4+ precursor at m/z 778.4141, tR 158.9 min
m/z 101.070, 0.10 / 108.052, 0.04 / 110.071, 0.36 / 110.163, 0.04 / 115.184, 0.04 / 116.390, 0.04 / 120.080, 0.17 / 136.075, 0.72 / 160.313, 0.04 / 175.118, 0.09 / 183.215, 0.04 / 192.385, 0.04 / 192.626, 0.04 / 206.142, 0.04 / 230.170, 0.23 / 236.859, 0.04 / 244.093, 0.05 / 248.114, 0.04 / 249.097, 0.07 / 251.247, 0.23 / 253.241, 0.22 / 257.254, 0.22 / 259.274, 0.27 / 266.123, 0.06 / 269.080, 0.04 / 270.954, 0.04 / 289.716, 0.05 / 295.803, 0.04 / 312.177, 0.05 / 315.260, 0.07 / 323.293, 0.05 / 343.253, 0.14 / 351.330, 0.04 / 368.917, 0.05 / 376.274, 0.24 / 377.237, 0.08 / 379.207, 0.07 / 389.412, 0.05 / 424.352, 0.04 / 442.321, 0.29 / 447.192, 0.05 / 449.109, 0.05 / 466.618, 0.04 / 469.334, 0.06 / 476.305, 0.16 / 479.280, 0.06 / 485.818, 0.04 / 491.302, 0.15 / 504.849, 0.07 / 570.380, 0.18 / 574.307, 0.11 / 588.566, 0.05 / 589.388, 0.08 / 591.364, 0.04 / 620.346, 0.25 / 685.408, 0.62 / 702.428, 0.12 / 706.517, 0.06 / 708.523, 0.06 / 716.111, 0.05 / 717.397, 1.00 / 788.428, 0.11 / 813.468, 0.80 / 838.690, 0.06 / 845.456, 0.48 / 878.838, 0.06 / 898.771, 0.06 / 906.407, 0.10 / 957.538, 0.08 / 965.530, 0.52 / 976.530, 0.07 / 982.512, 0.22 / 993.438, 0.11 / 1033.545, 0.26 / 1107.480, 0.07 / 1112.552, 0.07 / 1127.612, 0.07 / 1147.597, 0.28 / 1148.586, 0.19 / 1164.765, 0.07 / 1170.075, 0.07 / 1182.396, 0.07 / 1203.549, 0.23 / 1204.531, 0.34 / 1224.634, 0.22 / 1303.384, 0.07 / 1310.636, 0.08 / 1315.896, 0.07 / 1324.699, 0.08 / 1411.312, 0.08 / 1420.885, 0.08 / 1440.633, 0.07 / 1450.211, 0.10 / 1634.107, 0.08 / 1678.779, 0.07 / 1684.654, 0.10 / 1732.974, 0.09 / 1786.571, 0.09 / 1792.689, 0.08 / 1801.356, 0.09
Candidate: (tmt)-LVQDQYGNYVIQHVLEHGAPEDK(tmt)
Reliability: very strong
PTMs: a TMT 6/10/11-plex tag on the N-terminus and a TMT 6/10/11-plex tag on K23
Molecular formula: C134[13C]8H218N34[15N]2O42
Calculated monoisotopic mass: 3109.6238 Da
Explained intensity: 51%
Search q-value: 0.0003
Species: Mytilus galloprovincialis
Order not fixed by the main ion series: V10-V14, L15-E16
Assigned peaks:
* 101.070 = imm Q
* 110.071 = imm H
* 136.075 = imm Y
* 230.170 = whole tag
* 244.093 = int. QD
* 266.123 = int. QH
* 315.260 = a1
* 343.253 = b1
* 376.274 = y1
* 379.207 = int. IQH
* 442.321 = b2
* 491.302 = y2
* 570.380 = b3
* 620.346 = y3
* 685.408 = b4
* 717.397 = y4
* 788.428 = y5
* 813.468 = b5
* 845.456 = y6
* 976.530 = b6
* 982.512 = y7
* 1033.545 = b7
* 1147.597 = b8
* 1224.634 = y9
* 1310.636 = b9

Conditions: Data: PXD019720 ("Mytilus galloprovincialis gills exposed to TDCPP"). Organism of origin: Mytilus galloprovincialis. Sample details: run type: fraction series; material: gills; mixed conditions: control, solvent control (acetone) and TDCPP 10 µg/L at 7 and 28 days; extract: high pH reversed-phase peptide fraction; fraction: fraction 4. Proteolytic enzyme: trypsin. MS/MS acquired on LTQ Orbitrap Elite.